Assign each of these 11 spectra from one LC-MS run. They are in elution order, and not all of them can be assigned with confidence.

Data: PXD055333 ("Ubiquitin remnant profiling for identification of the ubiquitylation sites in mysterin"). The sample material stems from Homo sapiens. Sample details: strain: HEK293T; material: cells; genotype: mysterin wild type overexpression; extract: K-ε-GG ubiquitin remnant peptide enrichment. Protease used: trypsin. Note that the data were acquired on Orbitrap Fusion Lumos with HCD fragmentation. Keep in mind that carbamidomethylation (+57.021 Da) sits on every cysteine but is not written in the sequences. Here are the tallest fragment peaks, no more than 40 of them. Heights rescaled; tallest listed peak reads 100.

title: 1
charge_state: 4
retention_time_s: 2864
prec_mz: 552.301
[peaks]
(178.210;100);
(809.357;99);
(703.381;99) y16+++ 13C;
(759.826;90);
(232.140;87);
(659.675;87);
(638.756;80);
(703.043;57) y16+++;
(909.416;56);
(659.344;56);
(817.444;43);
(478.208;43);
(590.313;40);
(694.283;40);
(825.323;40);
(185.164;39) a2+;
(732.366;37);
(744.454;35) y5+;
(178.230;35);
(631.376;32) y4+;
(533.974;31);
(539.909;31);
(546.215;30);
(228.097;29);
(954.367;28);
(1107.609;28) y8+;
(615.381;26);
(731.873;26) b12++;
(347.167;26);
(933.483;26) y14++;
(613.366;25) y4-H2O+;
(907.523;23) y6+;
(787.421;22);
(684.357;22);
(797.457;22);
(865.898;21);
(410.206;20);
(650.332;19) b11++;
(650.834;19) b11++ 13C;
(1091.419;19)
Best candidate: VLQCHKPVHAEYLEK[GG]LK
Match confidence: fairly high
Next best: VLQCHKPVHAEYLEKLK[GG] - very low
Same sequence; the site is what is uncertain.

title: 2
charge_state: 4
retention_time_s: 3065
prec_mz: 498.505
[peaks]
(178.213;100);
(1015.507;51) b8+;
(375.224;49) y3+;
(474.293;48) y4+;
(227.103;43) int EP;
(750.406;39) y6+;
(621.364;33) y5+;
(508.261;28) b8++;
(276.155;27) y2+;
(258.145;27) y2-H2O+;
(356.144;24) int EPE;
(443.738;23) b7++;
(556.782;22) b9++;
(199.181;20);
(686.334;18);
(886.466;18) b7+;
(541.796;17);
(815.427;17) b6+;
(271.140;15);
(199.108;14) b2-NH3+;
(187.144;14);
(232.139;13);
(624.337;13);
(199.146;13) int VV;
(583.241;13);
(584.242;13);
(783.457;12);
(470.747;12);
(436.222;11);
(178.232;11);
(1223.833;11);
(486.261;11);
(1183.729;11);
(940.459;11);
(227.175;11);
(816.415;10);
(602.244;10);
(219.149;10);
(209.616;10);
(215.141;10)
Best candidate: SKK[GG]VEEAEPEEFVVEK
Match confidence: low
Next best: SK[GG]KVEEAEPEEFVVEK - low
Same sequence; the site is what is uncertain.

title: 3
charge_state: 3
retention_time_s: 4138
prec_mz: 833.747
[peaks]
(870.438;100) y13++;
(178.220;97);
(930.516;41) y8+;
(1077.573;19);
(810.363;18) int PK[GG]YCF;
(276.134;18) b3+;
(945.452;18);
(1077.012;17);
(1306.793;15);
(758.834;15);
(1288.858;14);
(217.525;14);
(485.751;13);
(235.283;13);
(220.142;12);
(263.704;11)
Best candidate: AGFAGDQIPK[GG]YCFPNYVGRPK
Match confidence: fairly high

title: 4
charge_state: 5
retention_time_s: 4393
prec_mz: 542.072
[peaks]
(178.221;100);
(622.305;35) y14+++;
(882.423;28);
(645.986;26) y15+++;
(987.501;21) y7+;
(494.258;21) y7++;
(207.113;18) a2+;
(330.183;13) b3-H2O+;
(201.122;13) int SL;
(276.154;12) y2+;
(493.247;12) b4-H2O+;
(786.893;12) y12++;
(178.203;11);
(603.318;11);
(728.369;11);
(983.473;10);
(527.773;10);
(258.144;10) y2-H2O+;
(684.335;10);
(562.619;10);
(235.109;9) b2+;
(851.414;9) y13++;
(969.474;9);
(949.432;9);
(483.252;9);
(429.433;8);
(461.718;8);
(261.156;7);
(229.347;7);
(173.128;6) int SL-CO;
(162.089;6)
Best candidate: FSLYFLAYEDKNDIPKEK[GG]DEK
Match confidence: low
Next best: FSLYFLAYEDKNDIPK[GG]EKDEK - very low
Same sequence; the site is what is uncertain.

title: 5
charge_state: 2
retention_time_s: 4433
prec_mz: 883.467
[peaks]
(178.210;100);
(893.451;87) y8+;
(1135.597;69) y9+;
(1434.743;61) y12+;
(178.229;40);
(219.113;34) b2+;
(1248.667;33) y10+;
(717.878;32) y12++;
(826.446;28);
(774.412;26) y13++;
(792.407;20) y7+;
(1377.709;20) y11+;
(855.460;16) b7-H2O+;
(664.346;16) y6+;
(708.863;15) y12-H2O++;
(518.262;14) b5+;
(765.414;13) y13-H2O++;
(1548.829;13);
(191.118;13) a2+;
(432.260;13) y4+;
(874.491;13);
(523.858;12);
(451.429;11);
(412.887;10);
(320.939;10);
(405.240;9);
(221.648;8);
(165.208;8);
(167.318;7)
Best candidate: AFLGELK[GG]TQMTSAVR
Match confidence: high

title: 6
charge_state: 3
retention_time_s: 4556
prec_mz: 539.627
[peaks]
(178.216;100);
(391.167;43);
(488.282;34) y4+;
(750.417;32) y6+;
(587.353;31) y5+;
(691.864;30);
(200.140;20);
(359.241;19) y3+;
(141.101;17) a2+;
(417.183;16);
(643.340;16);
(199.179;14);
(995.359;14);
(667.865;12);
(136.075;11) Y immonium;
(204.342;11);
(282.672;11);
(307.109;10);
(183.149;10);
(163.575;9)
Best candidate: APLDLDK[GG]YVEIAR
Match confidence: fairly high

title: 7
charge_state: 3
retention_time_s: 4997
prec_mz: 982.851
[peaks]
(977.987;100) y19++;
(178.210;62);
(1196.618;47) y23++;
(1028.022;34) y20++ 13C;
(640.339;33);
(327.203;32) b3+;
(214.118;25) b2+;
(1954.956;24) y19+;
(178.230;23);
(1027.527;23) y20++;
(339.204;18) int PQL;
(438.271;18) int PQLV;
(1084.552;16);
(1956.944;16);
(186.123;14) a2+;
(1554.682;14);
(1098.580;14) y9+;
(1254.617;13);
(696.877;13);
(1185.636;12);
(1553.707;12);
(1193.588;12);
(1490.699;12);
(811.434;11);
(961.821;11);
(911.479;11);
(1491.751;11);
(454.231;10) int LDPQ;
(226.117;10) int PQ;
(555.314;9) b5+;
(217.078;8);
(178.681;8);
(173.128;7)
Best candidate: NVLLDPQLVPGGGASEMAVAHALTEK[GG]SK
Match confidence: low
Next best: NVLLDPQLVPGGGASEMAVAHALTEKSK[GG] - very low
Same sequence; the site is what is uncertain.

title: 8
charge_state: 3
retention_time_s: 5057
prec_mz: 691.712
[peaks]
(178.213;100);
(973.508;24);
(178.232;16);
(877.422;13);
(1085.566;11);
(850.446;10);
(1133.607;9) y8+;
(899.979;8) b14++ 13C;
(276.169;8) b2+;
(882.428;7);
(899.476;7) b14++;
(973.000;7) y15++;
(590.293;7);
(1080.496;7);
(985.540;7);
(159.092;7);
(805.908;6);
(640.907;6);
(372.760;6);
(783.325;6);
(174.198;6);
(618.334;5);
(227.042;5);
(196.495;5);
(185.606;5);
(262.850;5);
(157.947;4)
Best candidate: KFVSLDHIK[GG]ELLMETR
Match confidence: medium
Next best: K[GG]FVSLDHIKELLMETR - very low
Same sequence; the site is what is uncertain.

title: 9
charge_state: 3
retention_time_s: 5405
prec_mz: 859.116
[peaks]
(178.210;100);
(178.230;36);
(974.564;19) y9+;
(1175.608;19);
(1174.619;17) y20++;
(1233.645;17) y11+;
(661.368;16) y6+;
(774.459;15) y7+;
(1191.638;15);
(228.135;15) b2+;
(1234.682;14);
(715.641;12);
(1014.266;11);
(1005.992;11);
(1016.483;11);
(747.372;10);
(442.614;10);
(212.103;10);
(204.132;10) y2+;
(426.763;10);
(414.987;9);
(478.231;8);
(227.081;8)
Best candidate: LNPNLYDNGK[GG]VCVSLLGTWIGK
Match confidence: fairly high

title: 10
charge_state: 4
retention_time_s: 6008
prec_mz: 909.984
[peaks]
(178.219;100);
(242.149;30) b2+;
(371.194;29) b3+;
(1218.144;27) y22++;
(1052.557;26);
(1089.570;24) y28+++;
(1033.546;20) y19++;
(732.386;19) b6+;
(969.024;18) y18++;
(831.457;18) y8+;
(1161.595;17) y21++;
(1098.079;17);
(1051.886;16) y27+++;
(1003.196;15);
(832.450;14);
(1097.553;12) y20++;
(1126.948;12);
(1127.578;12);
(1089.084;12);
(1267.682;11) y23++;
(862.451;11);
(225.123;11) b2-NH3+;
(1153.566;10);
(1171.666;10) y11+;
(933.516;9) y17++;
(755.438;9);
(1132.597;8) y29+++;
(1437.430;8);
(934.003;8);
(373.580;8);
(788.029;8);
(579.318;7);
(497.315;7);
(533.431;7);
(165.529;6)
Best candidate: LQEIFTEK[GG]VLQQEAEIDSIHQLVVGATENIK
Match confidence: fairly high

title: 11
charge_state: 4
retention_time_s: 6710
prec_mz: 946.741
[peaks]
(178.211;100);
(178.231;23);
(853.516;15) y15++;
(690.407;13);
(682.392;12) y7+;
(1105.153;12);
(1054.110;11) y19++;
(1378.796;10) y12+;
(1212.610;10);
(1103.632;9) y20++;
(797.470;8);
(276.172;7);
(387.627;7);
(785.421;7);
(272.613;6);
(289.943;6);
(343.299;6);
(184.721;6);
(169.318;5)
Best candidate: DDDFLGGAECSLGQIVSSQVLTLPLMLK[GG]PGKPAGR
Match confidence: low